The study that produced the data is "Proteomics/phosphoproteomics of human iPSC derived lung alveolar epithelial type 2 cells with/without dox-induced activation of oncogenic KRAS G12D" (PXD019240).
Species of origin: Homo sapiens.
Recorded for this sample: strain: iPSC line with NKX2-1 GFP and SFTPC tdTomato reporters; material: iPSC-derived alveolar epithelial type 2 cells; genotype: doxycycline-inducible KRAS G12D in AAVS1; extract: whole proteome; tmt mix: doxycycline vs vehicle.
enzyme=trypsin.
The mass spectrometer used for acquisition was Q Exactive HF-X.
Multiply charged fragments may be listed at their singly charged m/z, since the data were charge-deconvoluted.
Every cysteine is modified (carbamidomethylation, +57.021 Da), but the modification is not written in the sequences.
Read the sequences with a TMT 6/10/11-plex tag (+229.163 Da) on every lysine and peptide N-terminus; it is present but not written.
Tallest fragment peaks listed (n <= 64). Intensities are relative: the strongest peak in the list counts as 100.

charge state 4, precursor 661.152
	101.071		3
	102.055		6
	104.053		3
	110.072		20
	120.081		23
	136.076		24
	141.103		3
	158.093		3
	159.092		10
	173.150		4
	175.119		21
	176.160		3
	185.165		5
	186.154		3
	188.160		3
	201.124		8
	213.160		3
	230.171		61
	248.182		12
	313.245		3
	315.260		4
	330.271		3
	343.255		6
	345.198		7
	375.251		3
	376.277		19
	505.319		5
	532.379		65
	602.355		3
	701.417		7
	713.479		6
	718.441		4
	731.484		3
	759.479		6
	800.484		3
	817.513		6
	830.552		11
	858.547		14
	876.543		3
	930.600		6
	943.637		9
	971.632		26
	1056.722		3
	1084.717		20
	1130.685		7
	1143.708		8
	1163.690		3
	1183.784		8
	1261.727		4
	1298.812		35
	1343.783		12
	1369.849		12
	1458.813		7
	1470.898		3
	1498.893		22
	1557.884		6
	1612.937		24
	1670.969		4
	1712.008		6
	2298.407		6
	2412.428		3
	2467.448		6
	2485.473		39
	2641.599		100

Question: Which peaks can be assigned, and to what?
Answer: 102.055 (imm. E), 158.093 (y1-NH3), 175.119 (y1), 185.165 (internal VI-CO), 213.160 (internal VI), 230.171 (whole tag), 345.198 (b1), 532.379 (y2), 701.417 (y4-NH3), 718.441 (y4), 731.484 (a3), 759.479 (b3), 800.484 (y5-NH3), 817.513 (y5), 830.552 (a4), 858.547 (b4), 930.600 (y6), 943.637 (a5), 971.632 (b5), 1056.722 (a6), 1084.717 (b6), 1143.708 (y8), 1183.784 (b7), 1298.812 (b8), 1343.783 (y10), 1369.849 (b9), 1458.813 (y11), 1470.898 (a10), 1498.893 (b10), 1557.884 (y12), 1612.937 (b11), 1670.969 (y13), 1712.008 (b12), 2641.599 (parent)

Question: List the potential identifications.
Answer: DGKVIIVDAENVLVADKR - high

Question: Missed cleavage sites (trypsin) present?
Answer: The chain stayed uncut after K3 and K17, which makes 2.

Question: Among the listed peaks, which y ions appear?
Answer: y1, y2, y4, y5, y6, y8, y10, y11, y12 and y13.